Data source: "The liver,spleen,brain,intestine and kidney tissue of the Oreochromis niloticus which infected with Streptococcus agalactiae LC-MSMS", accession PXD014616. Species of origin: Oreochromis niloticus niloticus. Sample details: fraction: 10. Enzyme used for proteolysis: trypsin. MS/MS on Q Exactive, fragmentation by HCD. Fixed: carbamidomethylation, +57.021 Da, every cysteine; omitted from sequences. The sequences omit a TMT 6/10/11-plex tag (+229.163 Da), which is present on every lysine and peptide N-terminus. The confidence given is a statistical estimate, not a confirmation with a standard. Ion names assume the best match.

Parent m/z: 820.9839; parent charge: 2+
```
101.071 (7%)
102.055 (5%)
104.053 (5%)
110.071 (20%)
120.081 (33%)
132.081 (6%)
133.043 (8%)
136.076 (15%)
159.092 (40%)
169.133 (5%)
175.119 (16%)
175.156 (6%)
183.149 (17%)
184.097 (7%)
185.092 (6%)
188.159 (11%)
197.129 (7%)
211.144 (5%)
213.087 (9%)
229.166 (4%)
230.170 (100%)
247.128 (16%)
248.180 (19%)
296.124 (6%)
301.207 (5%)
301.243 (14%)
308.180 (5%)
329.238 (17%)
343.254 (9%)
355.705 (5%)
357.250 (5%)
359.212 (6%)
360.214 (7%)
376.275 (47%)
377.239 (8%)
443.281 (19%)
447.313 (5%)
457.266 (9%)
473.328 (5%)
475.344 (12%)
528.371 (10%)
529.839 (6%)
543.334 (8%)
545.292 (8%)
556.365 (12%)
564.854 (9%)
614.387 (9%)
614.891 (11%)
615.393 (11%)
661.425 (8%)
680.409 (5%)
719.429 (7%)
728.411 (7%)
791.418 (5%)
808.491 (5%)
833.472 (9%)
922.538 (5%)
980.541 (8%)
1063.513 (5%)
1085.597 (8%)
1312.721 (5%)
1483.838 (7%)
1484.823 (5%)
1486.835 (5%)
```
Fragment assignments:
mz,ion
230.170,whole tag
376.275,y1
159.092,imm. W
120.081,imm. F
443.281,b2
329.238,b1
136.076,imm. Y
301.243,a1
556.365,b3
475.344,y2
528.371,a3
833.472,b5
980.541,b6
661.425,y3
1085.597,y6
719.429,b4
1312.721,y8
922.538,y5
808.491,y4
Candidate: VNIYNFWVK
Probability correct: 0.99
Close rivals: nothing close
PTMs: only the fixed ones | Bond coverage: 8 of 8 | From protein: Uncharacterized protein (nolc1, A0A669DGZ5) | Organism: Oreochromis niloticus | Cleavage: one end was not made by the enzyme | Order not shown by the fragments: none